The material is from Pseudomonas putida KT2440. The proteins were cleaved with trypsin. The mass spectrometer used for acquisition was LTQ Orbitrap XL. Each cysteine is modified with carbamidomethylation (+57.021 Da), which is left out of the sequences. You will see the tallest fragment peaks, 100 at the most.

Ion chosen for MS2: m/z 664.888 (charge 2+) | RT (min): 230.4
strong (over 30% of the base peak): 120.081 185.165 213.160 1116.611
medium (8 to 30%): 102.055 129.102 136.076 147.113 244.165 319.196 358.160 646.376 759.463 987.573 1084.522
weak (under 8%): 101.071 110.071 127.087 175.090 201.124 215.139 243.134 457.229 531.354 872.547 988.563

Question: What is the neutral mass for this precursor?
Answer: Multiplying (m/z − 1.00728) by 2 gives a neutral mass of 1327.761 Da.

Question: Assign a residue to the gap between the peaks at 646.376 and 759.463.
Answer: The separation is 113.087, consistent with leucine or isoleucine (L/I) at residue mass 113.084.

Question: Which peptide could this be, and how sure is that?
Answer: VLEDLIDVLTAK
Confidence: firm
Lower-ranked matches: nothing close

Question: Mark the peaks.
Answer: Imm-E 102.055 | y1-H2O+ 129.102 | y1+ 147.113 | a2+ 185.165 | y2-NH3+ 201.124 | b2+ 213.160 | internal-LT 215.139 | internal-LE 243.134 | y3+ 319.196 | internal-LED 358.160 | b4+ 457.229 | y5+ 531.354 | y6+ 646.376 | y7+ 759.463 | y8+ 872.547 | y9+ 987.573 | y10+ 1116.611

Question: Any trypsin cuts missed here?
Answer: The peptide contains none.

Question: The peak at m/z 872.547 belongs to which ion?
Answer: m/z 872.547 is identified as y8+, representing the last 8 residues (LIDVLTAK), charge 1+.